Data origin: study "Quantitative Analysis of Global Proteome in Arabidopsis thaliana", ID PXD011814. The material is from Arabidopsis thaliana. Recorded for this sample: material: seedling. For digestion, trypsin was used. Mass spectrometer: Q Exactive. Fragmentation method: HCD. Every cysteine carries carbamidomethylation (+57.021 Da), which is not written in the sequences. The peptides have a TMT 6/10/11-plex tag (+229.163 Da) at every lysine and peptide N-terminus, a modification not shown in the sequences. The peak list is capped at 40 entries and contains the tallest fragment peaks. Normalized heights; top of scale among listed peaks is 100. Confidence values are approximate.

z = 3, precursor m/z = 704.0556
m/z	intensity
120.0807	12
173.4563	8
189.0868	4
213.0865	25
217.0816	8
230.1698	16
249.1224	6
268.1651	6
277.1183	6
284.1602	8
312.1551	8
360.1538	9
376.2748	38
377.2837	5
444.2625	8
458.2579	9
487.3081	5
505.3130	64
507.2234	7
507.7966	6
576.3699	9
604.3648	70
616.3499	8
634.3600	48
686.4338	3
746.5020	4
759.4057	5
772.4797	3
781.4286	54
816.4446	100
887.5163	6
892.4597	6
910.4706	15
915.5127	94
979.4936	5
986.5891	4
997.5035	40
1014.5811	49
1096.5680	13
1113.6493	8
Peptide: FQVPDVVVSEFEEK (99%)
PTMs: only the fixed ones
Elemental formula: C92[13C]8H154N18[15N]2O29
Theoretical neutral mass: 2109.1400 Da
Error: +2.4 ppm
Bond coverage: 10 of 13
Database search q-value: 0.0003
Order not shown by the fragments: F1-V3, P4-D5
Peak labels:
120.0807	12	immonium F
173.4563	8	unknown
189.0868	4	internal SE-CO
213.0865	25	internal PD
217.0816	8	internal SE
230.1698	16	whole tag
249.1224	6	internal EF-CO
268.1651	6	unknown
277.1183	6	internal EF
284.1602	8	unknown
312.1551	8	internal VPD
360.1538	9	unknown
376.2748	38	y1
377.2837	5	unknown
444.2625	8	unknown
458.2579	9	unknown
487.3081	5	y2-H2O
505.3130	64	y2
507.2234	7	unknown
507.7966	6	unknown
576.3699	9	a3
604.3648	70	b3
616.3499	8	y3-H2O
634.3600	48	y3
686.4338	3	unknown
746.5020	4	unknown
759.4057	5	unknown
772.4797	3	unknown
781.4286	54	y4
816.4446	100	b5
887.5163	6	a6
892.4597	6	y5-H2O
910.4706	15	y5
915.5127	94	b6
979.4936	5	y6-H2O
986.5891	4	a7
997.5035	40	y6
1014.5811	49	b7
1096.5680	13	y7
1113.6493	8	b8